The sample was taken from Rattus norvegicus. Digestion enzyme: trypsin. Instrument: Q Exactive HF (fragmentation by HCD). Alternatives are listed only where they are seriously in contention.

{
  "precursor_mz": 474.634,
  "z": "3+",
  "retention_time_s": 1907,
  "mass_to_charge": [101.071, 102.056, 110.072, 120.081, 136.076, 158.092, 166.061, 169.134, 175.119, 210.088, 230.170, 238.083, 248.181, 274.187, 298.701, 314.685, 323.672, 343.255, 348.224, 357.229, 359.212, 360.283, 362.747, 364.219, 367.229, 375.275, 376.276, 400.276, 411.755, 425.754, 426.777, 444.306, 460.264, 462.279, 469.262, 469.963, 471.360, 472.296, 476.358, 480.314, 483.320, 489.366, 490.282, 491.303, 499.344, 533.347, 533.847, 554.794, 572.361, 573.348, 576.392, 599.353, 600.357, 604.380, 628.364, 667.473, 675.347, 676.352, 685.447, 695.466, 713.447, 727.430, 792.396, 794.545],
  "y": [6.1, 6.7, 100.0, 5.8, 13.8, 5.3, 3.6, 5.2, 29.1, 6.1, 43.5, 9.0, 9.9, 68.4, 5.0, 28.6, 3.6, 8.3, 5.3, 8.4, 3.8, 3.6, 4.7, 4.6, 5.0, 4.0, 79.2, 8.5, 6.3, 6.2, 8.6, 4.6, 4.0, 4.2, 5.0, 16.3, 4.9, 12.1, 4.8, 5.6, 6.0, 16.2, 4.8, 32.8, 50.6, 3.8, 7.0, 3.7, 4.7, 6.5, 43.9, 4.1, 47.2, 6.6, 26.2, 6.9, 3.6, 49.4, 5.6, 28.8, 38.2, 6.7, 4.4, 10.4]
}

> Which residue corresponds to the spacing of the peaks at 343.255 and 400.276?
The interval measures 57.021 and matches glycine (G), residue mass 57.021.

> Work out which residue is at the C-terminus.
K, lysine.

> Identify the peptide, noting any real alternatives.
* [TMT6plex]-LGVPVVHDK[TMT6plex] - firm, 99%

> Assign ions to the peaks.
  110.072 imm H
  230.170 cleaved tag
  314.685 y3++
  343.255 b1
  364.219 y4++
  376.276 y1
  400.276 b2
  462.279 y6++
  491.303 y2
  499.344 b3
  628.364 y3
  667.473 a5
  695.466 b5
  727.430 y4

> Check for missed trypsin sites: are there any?
Missed sites: 0.

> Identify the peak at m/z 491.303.
The ion at m/z 491.303 is y2, corresponding to the last 2 residues (DK), charge 1+.

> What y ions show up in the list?
y1, y2, y3, y4 and y6.